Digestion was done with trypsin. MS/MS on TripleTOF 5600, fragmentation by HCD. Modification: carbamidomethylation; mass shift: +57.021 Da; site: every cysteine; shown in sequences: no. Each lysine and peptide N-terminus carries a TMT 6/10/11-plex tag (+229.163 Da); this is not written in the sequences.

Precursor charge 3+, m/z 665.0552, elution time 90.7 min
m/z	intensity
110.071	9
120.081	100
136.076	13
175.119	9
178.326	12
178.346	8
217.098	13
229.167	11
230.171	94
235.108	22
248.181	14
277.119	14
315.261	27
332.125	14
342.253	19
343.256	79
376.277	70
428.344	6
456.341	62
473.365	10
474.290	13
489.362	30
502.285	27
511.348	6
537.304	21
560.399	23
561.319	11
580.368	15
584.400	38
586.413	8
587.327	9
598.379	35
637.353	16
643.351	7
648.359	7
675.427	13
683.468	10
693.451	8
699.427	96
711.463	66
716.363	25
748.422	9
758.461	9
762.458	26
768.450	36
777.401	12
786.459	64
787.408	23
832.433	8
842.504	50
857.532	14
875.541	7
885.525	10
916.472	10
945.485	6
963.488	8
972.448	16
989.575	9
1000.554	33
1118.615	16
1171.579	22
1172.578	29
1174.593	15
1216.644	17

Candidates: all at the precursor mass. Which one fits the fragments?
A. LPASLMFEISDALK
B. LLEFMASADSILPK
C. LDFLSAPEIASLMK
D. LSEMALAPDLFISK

LPASLMFEISDALK, choice A.

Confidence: 0.99
Explained peaks: imm F at 120.081 | intact tag at 230.171 | a1 at 315.261 | b1 at 343.256 | y1 at 376.277 | y2 at 489.362 | b3 at 511.348 | y3 at 560.399 | b4-H2O at 580.368 | b4 at 598.379 | y4 at 675.427 | a5 at 683.468 | b5-H2O at 693.451 | b5 at 711.463 | y5 at 762.458 | b6 at 842.504 | y6-H2O at 857.532 | y6 at 875.541 | b7 at 989.575 | b8 at 1118.615